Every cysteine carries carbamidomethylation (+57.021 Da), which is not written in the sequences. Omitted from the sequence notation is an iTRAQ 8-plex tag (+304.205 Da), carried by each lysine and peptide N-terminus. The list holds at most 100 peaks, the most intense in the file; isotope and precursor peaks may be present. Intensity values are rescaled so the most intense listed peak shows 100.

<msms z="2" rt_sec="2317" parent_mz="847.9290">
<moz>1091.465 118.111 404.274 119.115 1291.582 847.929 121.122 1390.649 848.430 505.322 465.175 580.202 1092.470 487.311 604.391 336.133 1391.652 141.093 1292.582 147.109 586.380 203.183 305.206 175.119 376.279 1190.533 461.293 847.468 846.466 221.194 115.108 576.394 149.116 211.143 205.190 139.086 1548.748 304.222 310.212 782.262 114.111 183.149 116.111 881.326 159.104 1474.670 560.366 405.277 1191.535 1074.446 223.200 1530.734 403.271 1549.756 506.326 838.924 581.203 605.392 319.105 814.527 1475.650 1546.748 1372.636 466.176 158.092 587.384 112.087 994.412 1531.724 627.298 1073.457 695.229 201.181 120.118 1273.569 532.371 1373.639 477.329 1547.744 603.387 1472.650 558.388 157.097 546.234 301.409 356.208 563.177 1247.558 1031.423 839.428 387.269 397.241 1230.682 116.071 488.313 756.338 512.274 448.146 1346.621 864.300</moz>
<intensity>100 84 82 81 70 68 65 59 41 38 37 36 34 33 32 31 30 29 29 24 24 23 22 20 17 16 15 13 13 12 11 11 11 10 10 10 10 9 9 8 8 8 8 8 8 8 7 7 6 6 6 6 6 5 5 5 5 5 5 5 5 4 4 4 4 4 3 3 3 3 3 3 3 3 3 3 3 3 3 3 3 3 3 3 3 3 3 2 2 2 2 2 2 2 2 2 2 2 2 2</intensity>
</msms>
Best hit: no reliable match

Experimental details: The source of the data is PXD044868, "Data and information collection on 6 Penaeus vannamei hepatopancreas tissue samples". The sample was sourced from Penaeus vannamei. Recorded for this sample: material: hepatopancreas; treatment: white spot syndrome virus infection; time: 12 h post infection. Proteolytic enzyme: trypsin. The measurements were made on Q Exactive HF.